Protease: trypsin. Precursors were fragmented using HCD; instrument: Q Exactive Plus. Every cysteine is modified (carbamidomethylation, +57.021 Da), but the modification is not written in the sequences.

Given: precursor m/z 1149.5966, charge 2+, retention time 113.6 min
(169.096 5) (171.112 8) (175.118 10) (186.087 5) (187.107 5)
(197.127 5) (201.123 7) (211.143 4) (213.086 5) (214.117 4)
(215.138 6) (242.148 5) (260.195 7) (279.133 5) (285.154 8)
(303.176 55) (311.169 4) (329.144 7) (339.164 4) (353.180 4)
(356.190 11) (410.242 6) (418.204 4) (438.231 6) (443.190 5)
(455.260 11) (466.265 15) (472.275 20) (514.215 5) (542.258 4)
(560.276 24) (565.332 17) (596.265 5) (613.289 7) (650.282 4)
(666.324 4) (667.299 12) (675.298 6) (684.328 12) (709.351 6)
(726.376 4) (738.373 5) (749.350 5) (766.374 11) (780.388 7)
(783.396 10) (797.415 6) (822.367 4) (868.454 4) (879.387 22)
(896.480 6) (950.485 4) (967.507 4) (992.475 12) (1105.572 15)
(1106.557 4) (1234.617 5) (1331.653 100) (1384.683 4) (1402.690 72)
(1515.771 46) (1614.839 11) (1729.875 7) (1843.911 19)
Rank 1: AVANVNDVIAPEIIGFDAADQR
ID confidence: probable
Calculated monoisotopic mass: 2297.1652 Da
Mass error: +5.9 ppm
Cleavages seen: 17 of 21
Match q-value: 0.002
Order taken from the database: A1-V2, P11-I13
Marked peaks:
y12	1331.653
y13	1402.690
y2	303.176
y14	1515.771
y5	560.276
y8	879.387
y17	1843.911
y9	992.475
b7-NH3	667.299
b7	684.328
b5	455.260
b8-NH3	766.374
b4	356.190
y15	1614.839
y1	175.118
b8	783.396
b2	171.112
internal VAN	285.154
y16	1729.875
internal VND	329.144
b5-NH3	438.231
y6	675.298
b9	896.480
b3	242.148
internal NVND	443.190
internal AP	169.096
internal AN	186.087
y12++	666.324
b10	967.507
y7	822.367
b4-NH3	339.164
y3	418.204
internal NV	214.117
y13-H2O	1384.683
b10-NH3	950.485